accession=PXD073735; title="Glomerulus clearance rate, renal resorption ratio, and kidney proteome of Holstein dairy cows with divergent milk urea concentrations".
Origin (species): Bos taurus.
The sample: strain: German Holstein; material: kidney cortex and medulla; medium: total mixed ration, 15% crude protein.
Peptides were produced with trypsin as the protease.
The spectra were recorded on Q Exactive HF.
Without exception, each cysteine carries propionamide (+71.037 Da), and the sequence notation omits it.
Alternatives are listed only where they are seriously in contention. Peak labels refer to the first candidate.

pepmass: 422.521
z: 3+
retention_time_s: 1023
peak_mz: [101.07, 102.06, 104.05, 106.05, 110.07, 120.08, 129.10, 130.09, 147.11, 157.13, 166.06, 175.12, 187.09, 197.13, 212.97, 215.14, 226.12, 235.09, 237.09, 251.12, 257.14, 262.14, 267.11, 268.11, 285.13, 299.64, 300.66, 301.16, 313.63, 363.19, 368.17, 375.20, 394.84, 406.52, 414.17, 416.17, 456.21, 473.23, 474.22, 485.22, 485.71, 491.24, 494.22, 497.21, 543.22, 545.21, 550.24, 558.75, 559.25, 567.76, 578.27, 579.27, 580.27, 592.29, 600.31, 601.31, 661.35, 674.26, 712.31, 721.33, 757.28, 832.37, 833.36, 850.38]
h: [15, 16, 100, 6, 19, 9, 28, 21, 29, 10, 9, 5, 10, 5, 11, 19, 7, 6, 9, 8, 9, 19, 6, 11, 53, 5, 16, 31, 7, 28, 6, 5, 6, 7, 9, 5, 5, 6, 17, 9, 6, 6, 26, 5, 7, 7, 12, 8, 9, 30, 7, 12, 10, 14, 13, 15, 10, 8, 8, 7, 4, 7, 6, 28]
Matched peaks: {"147.11": "y1+", "262.14": "y2+", "363.19": "y3+", "491.24": "y4+", "592.29": "y5+", "721.33": "y6+", "850.38": "y7+", "494.22": "y8++", "567.76": "y9++", "416.17": "b3+", "545.21": "b4+", "674.26": "b5+", "129.10": "y1-H2O+", "130.09": "y1-NH3+", "473.23": "y4-H2O+", "474.22": "y4-NH3+", "832.37": "y7-H2O+", "833.36": "y7-NH3+", "485.22": "y8-H2O++", "485.71": "y8-NH3++", "558.75": "y9-H2O++", "559.25": "y9-NH3++", "251.12": "a2+", "257.14": "internal-FH-CO", "267.11": "internal-HE", "285.13": "internal-FH", "414.17": "internal-FHE", "543.22": "internal-FHEE", "101.07": "imm(Q)", "102.06": "imm(E)", "104.05": "imm(M)", "110.07": "imm(H)", "120.08": "imm(F)"}
Interpretation: MFHEETQTDK
Conf.: firm, 99%
Alternative assignments: none
Modified residues: none; Elemental formula: C53H80N14O20S; Cleavages seen: 9 of 9; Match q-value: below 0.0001; Protein match: C-1-tetrahydrofolate synthase, cytoplasmic (MTHFD1, A4FUD0); Protein's organism: Bos taurus; Neutral mass: 1264.541 Da